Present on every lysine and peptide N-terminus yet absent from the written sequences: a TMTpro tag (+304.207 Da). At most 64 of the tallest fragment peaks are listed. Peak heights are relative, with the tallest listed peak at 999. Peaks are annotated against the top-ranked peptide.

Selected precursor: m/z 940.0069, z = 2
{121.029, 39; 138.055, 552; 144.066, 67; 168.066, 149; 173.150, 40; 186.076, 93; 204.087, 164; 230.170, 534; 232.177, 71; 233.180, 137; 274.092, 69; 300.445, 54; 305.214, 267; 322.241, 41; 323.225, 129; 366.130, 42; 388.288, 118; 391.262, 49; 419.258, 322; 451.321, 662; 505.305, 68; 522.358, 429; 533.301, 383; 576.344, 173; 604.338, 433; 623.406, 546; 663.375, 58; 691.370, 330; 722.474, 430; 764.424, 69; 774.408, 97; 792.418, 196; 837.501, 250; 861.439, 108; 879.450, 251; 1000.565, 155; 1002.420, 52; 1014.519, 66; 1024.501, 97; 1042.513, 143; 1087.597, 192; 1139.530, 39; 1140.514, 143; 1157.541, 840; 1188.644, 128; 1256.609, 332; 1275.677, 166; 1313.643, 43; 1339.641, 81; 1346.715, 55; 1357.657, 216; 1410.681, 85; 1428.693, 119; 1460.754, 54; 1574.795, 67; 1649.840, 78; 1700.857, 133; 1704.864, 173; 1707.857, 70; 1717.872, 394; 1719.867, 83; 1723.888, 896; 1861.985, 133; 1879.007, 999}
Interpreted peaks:
| m/z | ion |
|---|---|
| 305.214 | whole tag |
| 366.130 | internal-SYD |
| 391.262 | a1 |
| 419.258 | b1 |
| 451.321 | y1 |
| 505.305 | a2 |
| 522.358 | y2 |
| 533.301 | b2 |
| 576.344 | a3 |
| 604.338 | b3 |
| 623.406 | y3 |
| 663.375 | a4 |
| 691.370 | b4 |
| 722.474 | y4 |
| 764.424 | a5 |
| 774.408 | b5-18 |
| 792.418 | b5 |
| 837.501 | y5 |
| 861.439 | b6-18 |
| 879.450 | b6 |
| 1000.565 | y6 |
| 1014.519 | a7 |
| 1024.501 | b7-18 |
| 1042.513 | b7 |
| 1087.597 | y7 |
| 1139.530 | b8-18 |
| 1140.514 | b8-17 |
| 1157.541 | b8 |
| 1188.644 | y8 |
| 1256.609 | b9 |
| 1275.677 | y9 |
| 1339.641 | b10-18 |
| 1346.715 | y10 |
| 1357.657 | b10 |
| 1410.681 | b11-18 |
| 1428.693 | b11 |
| 1460.754 | y11 |
| 1879.007 | precursor |
Peptide candidates:
#1 NNASTSYDVTAK	99%
Modified residues: only the fixed ones; Formula: C68[13C]14H133N17[15N]4O28; Mass error: +0.7 ppm; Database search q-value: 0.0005; Protein's organism: Homo sapiens; Order taken from the database: none

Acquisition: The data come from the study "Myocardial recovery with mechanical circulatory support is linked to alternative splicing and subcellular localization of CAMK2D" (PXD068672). The sample was taken from Homo sapiens. Experimental condition: material: left ventricular myocardium. Protease used: trypsin. The data come from Q Exactive HF-X. The peak lists were processed by MaxQuant, which moves fragments of known charge to their 1+ m/z.